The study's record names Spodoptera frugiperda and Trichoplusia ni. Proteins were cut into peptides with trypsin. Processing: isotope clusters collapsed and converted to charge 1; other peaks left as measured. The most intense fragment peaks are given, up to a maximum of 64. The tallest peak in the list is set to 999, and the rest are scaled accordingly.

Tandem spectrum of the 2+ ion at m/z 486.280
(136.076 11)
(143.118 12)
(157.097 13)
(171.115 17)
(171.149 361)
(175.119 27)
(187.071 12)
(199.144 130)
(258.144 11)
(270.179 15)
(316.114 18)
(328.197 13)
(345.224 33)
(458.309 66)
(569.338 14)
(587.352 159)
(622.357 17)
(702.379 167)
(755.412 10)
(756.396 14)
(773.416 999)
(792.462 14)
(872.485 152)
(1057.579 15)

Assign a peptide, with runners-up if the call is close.
VVADELGLR
Confidence: 0.99

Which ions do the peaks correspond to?
y1 175.119
y3 345.224
y4 458.309
y5 587.352
y6 702.379
y7 773.416
y8 872.485
b2 199.144
b3 270.179
y3-17 328.197
y5-18 569.338
y7-18 755.412
y7-17 756.396
a2 171.149
int VA-28 143.118
int VA 171.115
int AD 187.071
int ADE 316.114